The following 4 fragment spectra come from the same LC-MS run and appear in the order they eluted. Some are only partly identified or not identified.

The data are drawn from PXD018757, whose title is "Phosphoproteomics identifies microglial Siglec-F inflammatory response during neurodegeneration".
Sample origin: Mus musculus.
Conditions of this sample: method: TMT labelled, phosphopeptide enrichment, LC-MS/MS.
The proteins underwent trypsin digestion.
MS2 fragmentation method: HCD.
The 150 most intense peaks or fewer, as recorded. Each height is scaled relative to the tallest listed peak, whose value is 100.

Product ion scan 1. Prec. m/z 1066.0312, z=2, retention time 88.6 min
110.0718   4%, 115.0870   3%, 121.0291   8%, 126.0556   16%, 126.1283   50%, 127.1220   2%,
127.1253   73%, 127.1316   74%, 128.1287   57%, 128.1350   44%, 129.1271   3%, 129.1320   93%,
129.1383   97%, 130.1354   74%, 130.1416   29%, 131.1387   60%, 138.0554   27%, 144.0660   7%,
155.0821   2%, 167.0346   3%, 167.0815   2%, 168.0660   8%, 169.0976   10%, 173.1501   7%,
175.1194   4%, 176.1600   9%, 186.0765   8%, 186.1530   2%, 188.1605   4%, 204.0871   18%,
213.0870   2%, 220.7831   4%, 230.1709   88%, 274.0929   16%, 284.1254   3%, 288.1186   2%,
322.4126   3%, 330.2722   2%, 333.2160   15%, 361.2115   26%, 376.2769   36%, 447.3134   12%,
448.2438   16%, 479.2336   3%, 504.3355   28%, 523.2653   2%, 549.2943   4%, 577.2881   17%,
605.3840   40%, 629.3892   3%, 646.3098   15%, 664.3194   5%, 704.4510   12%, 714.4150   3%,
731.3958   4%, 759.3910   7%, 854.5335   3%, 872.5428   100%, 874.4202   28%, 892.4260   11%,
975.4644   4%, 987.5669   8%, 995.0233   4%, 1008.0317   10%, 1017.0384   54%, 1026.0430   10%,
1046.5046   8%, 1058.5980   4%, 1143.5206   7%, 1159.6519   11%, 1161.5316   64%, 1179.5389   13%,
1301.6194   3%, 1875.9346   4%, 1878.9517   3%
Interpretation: (tmt)-MSES(ph)LDTADPAVTGAK(tmt)
Match probability: 75%
Runners-up: (tmt)-MSESLDT(ph)ADPAVTGAK(tmt) (prob. 20%)
From protein: Ras-related protein Rab-3A (Rab3a, P63011)
Precursor neutral mass: 2130.048 Da
Peak annotations (best match):
376.2769  y1 +K(tmt)
447.3134  y2 +A
504.3355  y3 +G
605.3840  y4 +T
704.4510  y5 +V
872.5428  y7 +PA
987.5669  y8 +D
1058.5980  y9 +A
1159.6519  y10 +T
361.2115  b1 +(tmt)-M
448.2438  b2 +S
577.2881  b3 +E
854.5335  y7-H2O
646.3098  b4-H3PO4
759.3910  b5-H3PO4
874.4202  b6-H3PO4
975.4644  b7-H3PO4
1046.5046  b8-H3PO4
1161.5316  b9-H3PO4
333.2160  a1
549.2943  a3
1017.0384  precursor-H3PO4++
169.0976  internal PA
213.0870  internal DP
284.1254  internal ADP
288.1186  internal DTA
230.1709  intact tag
126.1283  tag reporter
127.1220  tag reporter
127.1253  tag reporter
127.1316  tag reporter
128.1287  tag reporter
128.1350  tag reporter
129.1271  tag reporter
129.1320  tag reporter
129.1383  tag reporter
130.1354  tag reporter
130.1416  tag reporter
131.1387  tag reporter

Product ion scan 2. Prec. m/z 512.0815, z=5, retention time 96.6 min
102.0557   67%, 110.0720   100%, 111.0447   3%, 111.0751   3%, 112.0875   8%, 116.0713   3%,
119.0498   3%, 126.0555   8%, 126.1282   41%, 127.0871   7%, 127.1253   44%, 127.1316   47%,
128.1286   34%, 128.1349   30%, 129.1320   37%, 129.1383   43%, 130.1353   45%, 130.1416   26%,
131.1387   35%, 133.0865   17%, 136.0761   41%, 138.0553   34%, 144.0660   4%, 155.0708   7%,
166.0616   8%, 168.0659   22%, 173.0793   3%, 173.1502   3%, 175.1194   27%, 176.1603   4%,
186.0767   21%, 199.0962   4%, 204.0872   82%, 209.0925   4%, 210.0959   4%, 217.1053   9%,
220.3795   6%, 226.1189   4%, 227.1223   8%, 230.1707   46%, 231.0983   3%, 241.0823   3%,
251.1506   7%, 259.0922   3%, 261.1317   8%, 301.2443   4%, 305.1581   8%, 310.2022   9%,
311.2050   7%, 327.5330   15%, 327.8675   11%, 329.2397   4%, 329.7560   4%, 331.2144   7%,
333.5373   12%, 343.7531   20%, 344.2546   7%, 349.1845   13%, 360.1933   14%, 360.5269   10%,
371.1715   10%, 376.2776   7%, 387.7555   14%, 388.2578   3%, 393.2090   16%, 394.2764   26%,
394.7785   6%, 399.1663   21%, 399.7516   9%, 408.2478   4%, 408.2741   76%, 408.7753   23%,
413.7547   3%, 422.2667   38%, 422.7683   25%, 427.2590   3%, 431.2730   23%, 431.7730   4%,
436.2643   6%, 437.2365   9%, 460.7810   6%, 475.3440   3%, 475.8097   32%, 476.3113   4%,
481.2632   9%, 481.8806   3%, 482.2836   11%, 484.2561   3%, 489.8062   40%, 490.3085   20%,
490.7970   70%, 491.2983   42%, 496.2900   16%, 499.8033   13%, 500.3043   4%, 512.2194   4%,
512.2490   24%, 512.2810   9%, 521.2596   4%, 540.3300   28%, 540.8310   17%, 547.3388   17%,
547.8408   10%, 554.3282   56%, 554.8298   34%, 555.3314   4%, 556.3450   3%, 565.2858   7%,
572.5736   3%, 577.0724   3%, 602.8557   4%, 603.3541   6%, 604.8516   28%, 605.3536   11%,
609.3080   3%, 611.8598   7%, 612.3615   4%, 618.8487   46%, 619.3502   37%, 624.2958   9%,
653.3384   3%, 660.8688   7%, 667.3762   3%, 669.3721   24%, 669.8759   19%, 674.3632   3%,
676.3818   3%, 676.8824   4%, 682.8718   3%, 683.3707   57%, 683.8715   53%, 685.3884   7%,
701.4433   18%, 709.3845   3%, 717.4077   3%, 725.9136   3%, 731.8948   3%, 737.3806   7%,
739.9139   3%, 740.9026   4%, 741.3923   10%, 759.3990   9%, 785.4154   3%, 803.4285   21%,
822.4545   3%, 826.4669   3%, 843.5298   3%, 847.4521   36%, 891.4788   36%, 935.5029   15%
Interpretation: (tmt)-VK(tmt)EYEEEIHS(ph)LK(tmt)ER
Match probability: 99%
Runners-up: nothing close
Mass error: +4.1 ppm
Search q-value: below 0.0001
From protein: Ras/Rap GTPase-activating protein SynGAP (Syngap1, F6SEU4)
Precursor neutral mass: 2555.371 Da
Peak annotations:
175.1194  y1 +R
331.2144  y3++ +K(tmt)E
387.7555  y4++ +L
360.1933  y6+++ +HS(ph)
624.2958  y12+++
329.2397  b1 +(tmt)-V
343.7531  b2++ +K(tmt)
408.2741  b3++ +E
489.8062  b4++ +Y
554.3282  b5++ +E
618.8487  b6++ +E
683.3707  b7++ +E
739.9139  b8++ +I
843.5298  y5-H3PO4
422.2667  y5-H3PO4++
490.7970  y6-H3PO4++
547.3388  y7-H3PO4++
611.8598  y8-H3PO4++
676.3818  y9-H3PO4++
740.9026  y10-H3PO4++
674.3632  b7-H2O++
301.2443  a1
231.0983  internal EE-CO
241.0823  internal EE-H2O
251.1506  internal IH
259.0922  internal EE
102.0557  immonium E
110.0720  immonium H
112.0875  immonium R-NH3
136.0761  immonium Y
230.1707  intact tag
126.1282  tag reporter
127.1253  tag reporter
127.1316  tag reporter
128.1286  tag reporter
128.1349  tag reporter
129.1320  tag reporter
129.1383  tag reporter
130.1353  tag reporter
130.1416  tag reporter
131.1387  tag reporter
111.0751  immonium H iso1
344.2546  b2++ iso1
360.5269  y6+++ iso1
388.2578  y4++ iso1
408.7753  b3++ iso1
422.7683  y5-H3PO4++ iso1
490.3085  b4++ iso1
491.2983  y6-H3PO4++ iso1
547.8408  y7-H3PO4++ iso1
554.8298  b5++ iso1
555.3314  b5++ iso2
612.3615  y8-H3PO4++ iso1
619.3502  b6++ iso1
676.8824  y9-H3PO4++ iso1
683.8715  b7++ iso1

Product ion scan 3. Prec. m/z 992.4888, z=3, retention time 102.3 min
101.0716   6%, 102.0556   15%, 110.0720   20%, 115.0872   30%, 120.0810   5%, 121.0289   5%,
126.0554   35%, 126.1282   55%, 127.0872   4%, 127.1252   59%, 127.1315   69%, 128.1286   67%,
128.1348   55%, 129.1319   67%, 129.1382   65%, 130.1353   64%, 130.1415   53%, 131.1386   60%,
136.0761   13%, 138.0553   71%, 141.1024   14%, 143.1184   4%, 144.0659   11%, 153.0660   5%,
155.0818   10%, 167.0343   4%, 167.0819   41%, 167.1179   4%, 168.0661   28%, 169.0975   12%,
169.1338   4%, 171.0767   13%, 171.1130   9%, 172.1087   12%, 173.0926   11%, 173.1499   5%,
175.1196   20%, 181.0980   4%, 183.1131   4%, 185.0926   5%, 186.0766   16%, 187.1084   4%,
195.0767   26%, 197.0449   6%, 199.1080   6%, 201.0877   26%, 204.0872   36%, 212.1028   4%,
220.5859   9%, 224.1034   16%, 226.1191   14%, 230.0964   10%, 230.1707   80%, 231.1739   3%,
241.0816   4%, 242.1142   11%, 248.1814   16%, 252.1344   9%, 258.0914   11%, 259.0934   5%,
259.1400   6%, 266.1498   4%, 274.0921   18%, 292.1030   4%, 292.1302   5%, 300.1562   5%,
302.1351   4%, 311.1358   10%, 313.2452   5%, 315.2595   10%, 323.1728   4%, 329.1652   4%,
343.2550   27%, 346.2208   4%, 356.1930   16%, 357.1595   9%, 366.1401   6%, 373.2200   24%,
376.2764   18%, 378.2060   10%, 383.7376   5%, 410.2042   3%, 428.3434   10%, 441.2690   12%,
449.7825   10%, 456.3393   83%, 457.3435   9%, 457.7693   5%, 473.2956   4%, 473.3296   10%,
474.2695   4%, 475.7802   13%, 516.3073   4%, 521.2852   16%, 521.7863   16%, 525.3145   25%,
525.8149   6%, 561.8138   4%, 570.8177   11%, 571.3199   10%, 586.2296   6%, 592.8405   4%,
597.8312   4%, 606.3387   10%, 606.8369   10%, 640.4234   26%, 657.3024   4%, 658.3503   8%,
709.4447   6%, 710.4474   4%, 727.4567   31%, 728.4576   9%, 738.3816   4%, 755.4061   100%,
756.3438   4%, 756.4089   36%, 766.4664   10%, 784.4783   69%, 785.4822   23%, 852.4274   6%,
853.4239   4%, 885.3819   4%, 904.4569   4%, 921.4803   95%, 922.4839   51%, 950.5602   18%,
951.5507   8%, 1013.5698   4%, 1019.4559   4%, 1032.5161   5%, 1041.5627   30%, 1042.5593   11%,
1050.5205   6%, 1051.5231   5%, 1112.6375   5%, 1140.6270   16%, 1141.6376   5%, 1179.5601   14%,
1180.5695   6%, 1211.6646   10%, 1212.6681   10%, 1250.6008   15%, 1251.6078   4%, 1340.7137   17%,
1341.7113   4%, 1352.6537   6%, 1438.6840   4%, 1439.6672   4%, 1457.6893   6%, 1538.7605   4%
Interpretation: (tmt)-LLPSSGPC(cam)VAEVSTAEEPS(ph)PPSTPTR
Match probability: 99%
Runners-up: nothing close
Mass error: +8.3 ppm
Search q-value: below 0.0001
From protein: Zinc finger ZZ-type and EF-hand domain-containing protein 1 (Zzef1, Q5SSH7)
Precursor neutral mass: 2974.445 Da
Peak annotations:
175.1196  y1 +R
373.2200  y3 +PT
474.2695  y4 +T
658.3503  y6 +PS
755.4061  y7 +P
378.2060  y7++
1019.4559  y9 +PS(ph)
343.2550  b1 +(tmt)-L
456.3393  b2 +L
640.4234  b4 +PS
727.4567  b5 +S
784.4783  b6 +G
1041.5627  b8 +PC(cam)
1140.6270  b9 +V
1211.6646  b10 +A
1340.7137  b11 +E
259.1400  y2-NH3
356.1930  y3-NH3
738.3816  y7-NH3
921.4803  y9-H3PO4
1050.5205  y10-H3PO4
1179.5601  y11-H3PO4
1250.6008  y12-H3PO4
1438.6840  y14-H3PO4
709.4447  b5-H2O
766.4664  b6-H2O
315.2595  a1
428.3434  a2
1013.5698  a8
1112.6375  a9
127.0872  internal GP-CO
143.1184  internal VA-CO
155.0818  internal GP
167.0819  internal PS-H2O
169.0975  internal VS-H2O
171.1130  internal VA
173.0926  internal TA
181.0980  internal TP-H2O
185.0926  internal PS
187.1084  internal VS
199.1080  internal TP
201.0877  internal AE
224.1034  internal SGP-H2O
230.0964  internal PC(cam)-CO
241.0816  internal EE-H2O
242.1142  internal SGP
258.0914  internal PC(cam)
259.0934  internal EE
300.1562  internal VAE
302.1351  internal TAE
357.1595  internal PC(cam)V
586.2296  internal PSSGPC(cam)
102.0556  immonium E
230.1707  intact tag
126.1282  tag reporter
127.1252  tag reporter
127.1315  tag reporter
128.1286  tag reporter
128.1348  tag reporter
129.1319  tag reporter
129.1382  tag reporter
130.1353  tag reporter
130.1415  tag reporter
131.1386  tag reporter
231.1739  intact tag iso1
457.3435  b2 iso1
710.4474  b5-H2O iso1
728.4576  b5 iso1
756.4089  y7 iso1
785.4822  b6 iso1
922.4839  y9-H3PO4 iso1
1042.5593  b8 iso1
1051.5231  y10-H3PO4 iso1
1141.6376  b9 iso1
1180.5695  y11-H3PO4 iso1
1212.6681  b10 iso1
1251.6078  y12-H3PO4 iso1
1341.7113  b11 iso1

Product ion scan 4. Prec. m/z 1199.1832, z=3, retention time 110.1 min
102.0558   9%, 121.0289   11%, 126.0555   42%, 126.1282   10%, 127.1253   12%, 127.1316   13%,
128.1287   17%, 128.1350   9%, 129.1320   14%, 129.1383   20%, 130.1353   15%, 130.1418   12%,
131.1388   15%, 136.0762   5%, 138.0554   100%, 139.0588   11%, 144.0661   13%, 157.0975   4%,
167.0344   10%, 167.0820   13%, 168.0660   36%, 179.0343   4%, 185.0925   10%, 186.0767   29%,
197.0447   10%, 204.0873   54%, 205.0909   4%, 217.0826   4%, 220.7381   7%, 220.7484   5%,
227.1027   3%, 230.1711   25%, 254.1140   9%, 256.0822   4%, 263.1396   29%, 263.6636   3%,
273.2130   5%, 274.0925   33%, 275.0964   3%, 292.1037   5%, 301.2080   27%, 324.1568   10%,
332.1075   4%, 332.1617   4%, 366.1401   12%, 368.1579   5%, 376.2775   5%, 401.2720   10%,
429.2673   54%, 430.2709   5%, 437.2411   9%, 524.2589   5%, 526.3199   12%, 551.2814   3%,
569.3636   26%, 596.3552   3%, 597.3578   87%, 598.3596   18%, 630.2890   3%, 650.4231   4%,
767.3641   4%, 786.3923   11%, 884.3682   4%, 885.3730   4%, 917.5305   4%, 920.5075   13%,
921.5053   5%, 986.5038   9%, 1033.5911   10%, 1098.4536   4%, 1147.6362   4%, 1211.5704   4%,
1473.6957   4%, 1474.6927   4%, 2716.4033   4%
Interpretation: (tmt)-AQPAPPELNSESEDYS(ph)PSSSETVRSPNS(ph)PF
Match probability: 30%
Runners-up: (tmt)-AQPAPPELNSESEDYS(ph)PSSSETVRS(ph)PNSPF (prob. 15%); (tmt)-AQPAPPELNS(ph)ESEDYSPSSSETVRSPNS(ph)PF (prob. 15%); (tmt)-AQPAPPELNSES(ph)EDYSPSSSETVRSPNS(ph)PF (prob. 10%); another sequence or form (prob. 30%)
Precursor neutral mass: 3594.528 Da
Peak annotations (best match):
263.1396  y2 +PF
884.3682  y7
301.2080  b1 +(tmt)-A
429.2673  b2 +Q
526.3199  b3 +P
597.3578  b4 +A
920.5075  b7 +PPE
1033.5911  b8 +L
1147.6362  b9 +N
332.1617  y3-H3PO4
630.2890  y6-H3PO4
786.3923  y7-H3PO4
986.5038  y9-H3PO4
1473.6957  y14-H3PO4
273.2130  a1
401.2720  a2
569.3636  a4
324.1568  internal PPE
332.1075  internal SED
437.2411  internal PPEL
551.2814  internal PPELN
102.0558  immonium E
136.0762  immonium Y
230.1711  intact tag
126.1282  tag reporter
127.1253  tag reporter
127.1316  tag reporter
128.1287  tag reporter
128.1350  tag reporter
129.1320  tag reporter
129.1383  tag reporter
130.1353  tag reporter
130.1418  tag reporter
131.1388  tag reporter
430.2709  b2 iso1
598.3596  b4 iso1
885.3730  y7 iso1
921.5053  b7 iso1
1474.6927  y14-H3PO4 iso1